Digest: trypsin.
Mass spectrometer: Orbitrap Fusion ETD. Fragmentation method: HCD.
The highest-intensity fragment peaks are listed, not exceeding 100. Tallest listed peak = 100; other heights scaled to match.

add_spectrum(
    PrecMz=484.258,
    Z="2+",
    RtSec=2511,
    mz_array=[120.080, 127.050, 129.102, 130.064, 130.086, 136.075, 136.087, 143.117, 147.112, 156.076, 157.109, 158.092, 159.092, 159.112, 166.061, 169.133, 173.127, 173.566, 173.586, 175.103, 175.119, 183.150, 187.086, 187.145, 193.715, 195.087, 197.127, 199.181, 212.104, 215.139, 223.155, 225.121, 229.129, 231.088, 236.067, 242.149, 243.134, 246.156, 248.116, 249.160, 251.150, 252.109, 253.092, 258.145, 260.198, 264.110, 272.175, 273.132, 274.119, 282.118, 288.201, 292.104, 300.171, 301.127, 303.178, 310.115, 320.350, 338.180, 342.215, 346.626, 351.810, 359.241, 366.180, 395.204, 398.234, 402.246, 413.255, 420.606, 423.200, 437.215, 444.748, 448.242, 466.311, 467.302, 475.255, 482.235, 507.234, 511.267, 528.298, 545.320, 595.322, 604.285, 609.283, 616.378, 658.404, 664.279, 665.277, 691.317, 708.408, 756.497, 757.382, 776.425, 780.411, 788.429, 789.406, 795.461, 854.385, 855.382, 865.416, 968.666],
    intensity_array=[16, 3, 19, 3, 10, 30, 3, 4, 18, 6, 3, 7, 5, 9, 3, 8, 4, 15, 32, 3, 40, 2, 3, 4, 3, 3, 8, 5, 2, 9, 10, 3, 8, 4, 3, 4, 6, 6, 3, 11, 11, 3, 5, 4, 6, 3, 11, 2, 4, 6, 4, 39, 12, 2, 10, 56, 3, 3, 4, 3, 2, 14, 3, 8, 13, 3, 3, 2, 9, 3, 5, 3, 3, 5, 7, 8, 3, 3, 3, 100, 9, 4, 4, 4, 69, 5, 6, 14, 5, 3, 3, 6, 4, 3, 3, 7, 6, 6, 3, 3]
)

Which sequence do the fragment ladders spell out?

Since the precursor at m/z 484.258 has charge 2+, its neutral mass is 966.501 Da.

y-ion series, C-terminus onward, starting at 19.018 (water plus a proton):
y1 175.119: +156.101 = R
y2 246.156: +71.037 = A
y3 359.241: +113.085 = L/I
y4 545.320: +186.079 = W
y5 658.404: +113.084 = L/I
y6 795.461: +137.057 = H
Remaining mass between the last y ion and MH+: 172.05 = a gap (could be D + G, in either order)

Starting from a proton (1.007), the b series reads from the N-terminus:
b(n) 310.115: +309.108 = residues not identified by this step
b(n) 423.200: +113.085 = L/I
b(n) 609.283: +186.083 = W
Final b -> MH+ less water: 340.22 = residues not identified by this step

Combined: <172.05>HLWLAR. These steps give only the mass of each gap. Leu and Ile weigh the same, so both are written L.

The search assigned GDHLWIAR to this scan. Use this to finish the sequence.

172.05 = GD (calculated 172.048)
Peptide mass: 966.504 Da (calculated).

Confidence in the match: 0.99
Assignments: {"y1-H2O": 157.109, "y1-NH3": 158.092, "imm. W": 159.092, "y1": 175.119, "b4^2": 212.104, "internal HL-CO": 223.155, "y2-NH3": 229.129, "y2": 246.156, "internal HL": 251.150, "internal DH": 253.092, "internal LW-CO": 272.175, "a3": 282.118, "b3-H2O": 292.104, "internal LW": 300.171, "b3": 310.115, "y3-NH3": 342.215, "y3": 359.241, "internal DHL": 366.180, "a4": 395.204, "y6^2": 398.234, "internal LWI": 413.255, "b4": 423.200, "precursor-H2O^2": 475.255, "y4-NH3": 528.298, "y4": 545.320, "b5": 609.283, "y5": 658.404, "y6": 795.461}